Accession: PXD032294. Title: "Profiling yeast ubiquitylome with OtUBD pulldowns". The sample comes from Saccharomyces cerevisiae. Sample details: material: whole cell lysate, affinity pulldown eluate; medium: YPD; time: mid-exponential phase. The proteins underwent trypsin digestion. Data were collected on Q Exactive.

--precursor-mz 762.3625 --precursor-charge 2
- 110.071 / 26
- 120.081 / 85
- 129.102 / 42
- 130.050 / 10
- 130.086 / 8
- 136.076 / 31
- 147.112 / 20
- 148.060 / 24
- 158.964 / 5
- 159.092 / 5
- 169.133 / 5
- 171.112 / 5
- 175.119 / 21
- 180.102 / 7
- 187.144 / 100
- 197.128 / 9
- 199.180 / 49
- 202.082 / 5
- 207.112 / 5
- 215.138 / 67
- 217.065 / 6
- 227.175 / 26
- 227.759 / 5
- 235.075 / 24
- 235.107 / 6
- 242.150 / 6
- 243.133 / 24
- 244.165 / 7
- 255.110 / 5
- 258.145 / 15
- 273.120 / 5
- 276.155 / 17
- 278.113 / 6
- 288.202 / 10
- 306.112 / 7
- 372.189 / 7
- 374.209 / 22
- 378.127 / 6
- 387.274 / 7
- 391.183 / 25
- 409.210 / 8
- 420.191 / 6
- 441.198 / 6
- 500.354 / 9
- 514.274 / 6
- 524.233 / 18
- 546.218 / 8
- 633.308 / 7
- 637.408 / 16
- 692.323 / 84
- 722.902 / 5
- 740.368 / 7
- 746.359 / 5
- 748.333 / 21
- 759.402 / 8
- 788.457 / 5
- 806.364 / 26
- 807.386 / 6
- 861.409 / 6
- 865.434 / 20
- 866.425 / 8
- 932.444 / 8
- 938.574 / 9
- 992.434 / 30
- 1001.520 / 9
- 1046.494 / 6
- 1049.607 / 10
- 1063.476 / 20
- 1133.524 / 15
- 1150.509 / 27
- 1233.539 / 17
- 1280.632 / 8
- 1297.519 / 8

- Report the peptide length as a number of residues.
  It contains 13 residues.

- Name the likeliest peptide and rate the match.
  IIM(+15.99)SAWNPADFDK (99%)

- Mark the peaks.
  imm(F)	120.081
y1-H2O	129.102
y1-NH3	130.086
y1	147.112
imm(W)	159.092
a2	199.180
b2	227.175
int(M(+15.99)SA)	306.112
b3	374.209
int(DFD)	378.127
y3	409.210
y4	524.233
int(PADFD)	546.218
y6	692.323
y7	806.364
y8	992.434
y9	1063.476
y10	1150.509